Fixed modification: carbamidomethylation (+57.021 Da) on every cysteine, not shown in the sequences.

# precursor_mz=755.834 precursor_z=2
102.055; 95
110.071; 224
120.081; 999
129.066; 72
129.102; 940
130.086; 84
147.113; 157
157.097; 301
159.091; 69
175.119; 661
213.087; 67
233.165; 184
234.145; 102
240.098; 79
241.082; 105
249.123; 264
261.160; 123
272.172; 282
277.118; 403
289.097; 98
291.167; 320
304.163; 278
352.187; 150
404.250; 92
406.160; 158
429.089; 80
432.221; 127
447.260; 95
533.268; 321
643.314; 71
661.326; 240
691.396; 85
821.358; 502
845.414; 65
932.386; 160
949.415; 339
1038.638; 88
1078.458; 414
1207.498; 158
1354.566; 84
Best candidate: [Carbamyl]-IFEEQCQTQER
Assignment confidence: 99%
Modifications: carbamylation on the N-terminus
Elemental formula: C61H95N19O24S
Bond coverage: 10 of 10
Organism: Homo sapiens
Observed mass: 1509.653 Da
Order not fixed by the main ion series: none
Matched peaks: 102.055 is imm E; 120.081 is imm F; 129.102 is a1; 157.097 is b1; 175.119 is y1; 249.123 is int(FE-CO); 277.118 is int(FE); 289.097 is int(QC); 304.163 is b2; 406.160 is int(FEE); 432.221 is y3; 533.268 is y4; 643.314 is y5-H2O; 661.326 is y5; 821.358 is y6; 932.386 is y7-NH3; 949.415 is y7; 1078.458 is y8; 1207.498 is b9; 1354.566 is y10

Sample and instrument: Species: Homo sapiens. The sample: clinical group: histologically normal; time: adult; material: CD4+ T cells; extract: basic reversed-phase peptide fractionation; method: basic reversed-phase fractionation, LTQ Orbitrap Velos; fraction: 21. enzyme=trypsin. Acquired with HCD fragmentation.